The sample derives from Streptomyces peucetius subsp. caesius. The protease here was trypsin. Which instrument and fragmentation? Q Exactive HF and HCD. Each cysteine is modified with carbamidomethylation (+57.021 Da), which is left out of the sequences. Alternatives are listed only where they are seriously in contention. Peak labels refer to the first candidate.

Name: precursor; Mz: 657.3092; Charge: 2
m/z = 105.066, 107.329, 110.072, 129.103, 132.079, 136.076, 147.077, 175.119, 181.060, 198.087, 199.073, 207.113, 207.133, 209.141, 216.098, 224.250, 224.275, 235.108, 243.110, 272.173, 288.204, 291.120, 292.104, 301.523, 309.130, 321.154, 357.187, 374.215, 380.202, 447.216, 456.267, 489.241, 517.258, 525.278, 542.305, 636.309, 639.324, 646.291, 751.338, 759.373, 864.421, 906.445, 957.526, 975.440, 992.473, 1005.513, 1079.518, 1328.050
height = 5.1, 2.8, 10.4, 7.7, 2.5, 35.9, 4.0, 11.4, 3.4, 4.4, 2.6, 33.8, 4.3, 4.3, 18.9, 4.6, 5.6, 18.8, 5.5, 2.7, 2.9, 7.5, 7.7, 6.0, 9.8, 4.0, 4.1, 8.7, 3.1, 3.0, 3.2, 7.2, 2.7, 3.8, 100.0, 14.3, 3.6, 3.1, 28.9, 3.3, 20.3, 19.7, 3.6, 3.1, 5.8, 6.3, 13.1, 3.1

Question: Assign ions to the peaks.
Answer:
  147.077 y1
  374.215 y3
  489.241 y4
  636.309 y5
  751.338 y6
  864.421 y7
  992.473 y8
  1079.518 y9
  235.108 b2
  357.187 y3-NH3
  207.113 a2
  198.087 internal-SQ-H2O
  216.098 internal-SQ
  136.076 imm. Y

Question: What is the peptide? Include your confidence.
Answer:
* AYSQIDFDRAQ, 99%

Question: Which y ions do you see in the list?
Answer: y1, y3, y4, y5, y6, y7, y8 and y9.

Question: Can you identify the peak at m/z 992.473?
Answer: The identity of the m/z 992.473 peak is y8: the last 8 residues (QIDFDRAQ), charge 1+.

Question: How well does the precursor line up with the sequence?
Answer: Error -0.7 ppm vs. calculated m/z 657.3097.